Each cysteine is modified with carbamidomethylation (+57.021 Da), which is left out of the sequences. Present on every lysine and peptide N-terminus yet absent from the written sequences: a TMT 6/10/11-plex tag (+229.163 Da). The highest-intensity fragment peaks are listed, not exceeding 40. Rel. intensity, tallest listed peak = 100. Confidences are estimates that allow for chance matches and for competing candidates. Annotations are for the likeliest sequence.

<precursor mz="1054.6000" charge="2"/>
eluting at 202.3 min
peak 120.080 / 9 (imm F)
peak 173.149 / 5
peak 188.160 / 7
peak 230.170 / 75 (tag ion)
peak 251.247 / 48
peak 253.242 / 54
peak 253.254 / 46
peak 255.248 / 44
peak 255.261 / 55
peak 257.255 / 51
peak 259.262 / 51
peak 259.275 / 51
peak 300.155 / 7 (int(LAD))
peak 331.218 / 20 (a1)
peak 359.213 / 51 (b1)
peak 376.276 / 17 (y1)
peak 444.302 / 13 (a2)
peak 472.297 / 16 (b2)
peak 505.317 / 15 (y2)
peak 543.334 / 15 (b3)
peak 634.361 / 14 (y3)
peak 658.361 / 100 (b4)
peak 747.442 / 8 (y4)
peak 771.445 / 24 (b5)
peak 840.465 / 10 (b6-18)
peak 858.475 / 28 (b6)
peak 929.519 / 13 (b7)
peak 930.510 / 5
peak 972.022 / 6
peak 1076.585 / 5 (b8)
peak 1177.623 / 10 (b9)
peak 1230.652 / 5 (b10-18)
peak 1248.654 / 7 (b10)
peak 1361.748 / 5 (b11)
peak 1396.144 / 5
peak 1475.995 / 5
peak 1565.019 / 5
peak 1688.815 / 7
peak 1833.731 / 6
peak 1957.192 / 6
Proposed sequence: ELADISAFTALIEEK, probability 0.99
Chemical formula: C90[13C]8H160N18[15N]2O30
Calculated monoisotopic mass: 2107.1818 Da
Mass error: +1.7 ppm
Intensity explained: 51%
Backbone bonds with an ion: 14 of 14
Order not fixed by the main ion series: none

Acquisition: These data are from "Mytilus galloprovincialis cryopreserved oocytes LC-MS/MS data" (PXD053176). The sample under study is from Mytilus galloprovincialis. The sample: material: oocytes; multiplexed conditions: seawater control, DMSO 1.5 M, ethylene glycol 1.5 M, each cryoprotectant with flash freezing or monitored slow freezing; fraction: 5. The proteins had been digested by trypsin. Data were collected on LTQ Orbitrap Elite.